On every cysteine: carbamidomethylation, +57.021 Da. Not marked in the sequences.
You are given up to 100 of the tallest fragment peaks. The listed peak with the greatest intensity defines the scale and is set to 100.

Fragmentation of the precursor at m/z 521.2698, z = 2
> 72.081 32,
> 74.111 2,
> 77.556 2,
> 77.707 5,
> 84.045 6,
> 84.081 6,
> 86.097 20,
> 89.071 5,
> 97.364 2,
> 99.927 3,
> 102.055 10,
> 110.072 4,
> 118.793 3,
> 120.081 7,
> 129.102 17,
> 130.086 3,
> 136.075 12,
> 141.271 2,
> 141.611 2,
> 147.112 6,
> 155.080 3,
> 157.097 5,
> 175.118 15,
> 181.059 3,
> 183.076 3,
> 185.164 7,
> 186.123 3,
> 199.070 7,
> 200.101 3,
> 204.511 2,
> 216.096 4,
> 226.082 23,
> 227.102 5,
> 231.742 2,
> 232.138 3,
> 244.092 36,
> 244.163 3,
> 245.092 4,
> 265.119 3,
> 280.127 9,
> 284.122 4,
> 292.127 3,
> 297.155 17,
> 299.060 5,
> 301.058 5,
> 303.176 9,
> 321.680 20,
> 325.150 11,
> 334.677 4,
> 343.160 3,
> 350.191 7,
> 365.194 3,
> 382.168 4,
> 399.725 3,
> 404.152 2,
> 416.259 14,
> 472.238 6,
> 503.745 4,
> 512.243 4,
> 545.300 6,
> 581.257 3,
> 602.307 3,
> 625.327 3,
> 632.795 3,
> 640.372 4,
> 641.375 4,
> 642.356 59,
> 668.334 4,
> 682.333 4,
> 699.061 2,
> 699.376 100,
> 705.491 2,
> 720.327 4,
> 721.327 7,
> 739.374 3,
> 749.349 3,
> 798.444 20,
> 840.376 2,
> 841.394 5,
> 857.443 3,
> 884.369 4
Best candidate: ENVGPELQR
Confidence: 0.99
PTMs: none; Elemental formula: C43H72N14O16; Calculated monoisotopic mass: 1040.5251 Da; Error: -0.0 ppm; Intensity explained: 65%; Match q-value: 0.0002; Source protein: Xaa-Pro aminopeptidase 2 (Xpnpep2, B1AVD1); Protein positions: 623-631; Precursor neutral mass: 1040.525 Da
Assigned peaks: 72.081: V immonium | 84.045: E-18 immonium | 86.097: L/I immonium | 102.055: a1 | 129.102: internal VG-28 | 155.080: internal GP | 157.097: internal VG | 175.118: y1 | 216.096: a2 | 226.082: b2-18 | 227.102: internal PE | 244.092: b2 | 284.122: internal GPE | 303.176: y2 | 321.680: y5(2+) | 325.150: b3-18 | 343.160: b3 | 350.191: y6(2+) | 382.168: b4-18 | 399.725: y7(2+) | 416.259: y3 | 545.300: y4 | 625.327: y5-17 | 642.356: y5 | 699.376: y6 | 798.444: y7

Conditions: Recorded for this sample: strain: C57BL/6J; material: feces; treatment: 20% casein protein diet. Proteolysis was carried out with trypsin. Fragment spectra were generated by HCD and measured on Q Exactive HF.